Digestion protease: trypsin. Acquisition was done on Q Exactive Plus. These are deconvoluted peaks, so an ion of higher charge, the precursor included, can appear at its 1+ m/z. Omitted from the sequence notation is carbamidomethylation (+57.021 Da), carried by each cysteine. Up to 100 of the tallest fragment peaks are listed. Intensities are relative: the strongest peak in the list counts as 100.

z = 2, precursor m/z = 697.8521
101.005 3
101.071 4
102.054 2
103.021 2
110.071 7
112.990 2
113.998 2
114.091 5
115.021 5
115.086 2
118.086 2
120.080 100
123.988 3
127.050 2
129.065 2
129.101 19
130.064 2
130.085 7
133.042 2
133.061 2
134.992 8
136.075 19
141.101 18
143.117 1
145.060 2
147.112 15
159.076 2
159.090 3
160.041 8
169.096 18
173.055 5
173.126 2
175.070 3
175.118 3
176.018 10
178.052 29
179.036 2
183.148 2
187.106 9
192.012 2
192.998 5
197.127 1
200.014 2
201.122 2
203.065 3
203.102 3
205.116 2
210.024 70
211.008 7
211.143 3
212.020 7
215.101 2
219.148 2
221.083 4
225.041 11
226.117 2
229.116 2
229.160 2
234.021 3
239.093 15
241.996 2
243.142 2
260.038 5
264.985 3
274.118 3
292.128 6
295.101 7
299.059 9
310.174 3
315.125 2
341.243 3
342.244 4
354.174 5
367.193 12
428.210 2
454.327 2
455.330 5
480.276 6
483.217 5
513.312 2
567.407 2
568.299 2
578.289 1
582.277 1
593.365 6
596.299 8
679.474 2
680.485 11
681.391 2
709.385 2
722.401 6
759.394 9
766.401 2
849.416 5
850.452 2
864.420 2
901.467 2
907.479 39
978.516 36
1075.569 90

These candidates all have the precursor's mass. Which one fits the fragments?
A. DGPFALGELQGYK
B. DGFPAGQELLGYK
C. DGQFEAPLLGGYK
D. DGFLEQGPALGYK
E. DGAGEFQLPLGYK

Answer: B
The b and y ion matches total 6 for A, 11 for B, 4 for C, 6 for D and 5 for E.

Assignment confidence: 99%
Peak annotations:
m/z 120.080: immonium F
m/z 1075.569: y10
m/z 907.479: y8
m/z 978.516: y9
m/z 129.101: y1-H2O
m/z 136.075: immonium Y
m/z 141.101: int(PA-CO)
m/z 169.096: int(PA)
m/z 147.112: y1
m/z 367.193: y3
m/z 596.299: int(PAGQEL)
m/z 130.085: y1-NH3
m/z 593.365: y5
m/z 480.276: y4
m/z 292.128: a3
m/z 722.401: y6
m/z 483.217: int(PAGQE)
m/z 173.055: b2
m/z 354.174: int(PAGQ)
m/z 101.071: immonium Q
m/z 310.174: y2
m/z 145.060: a2
m/z 226.117: int(PAG)
m/z 102.054: immonium E
m/z 850.452: y7
m/z 129.065: int(AG)
m/z 315.125: int(GQE)
m/z 428.210: int(GQEL)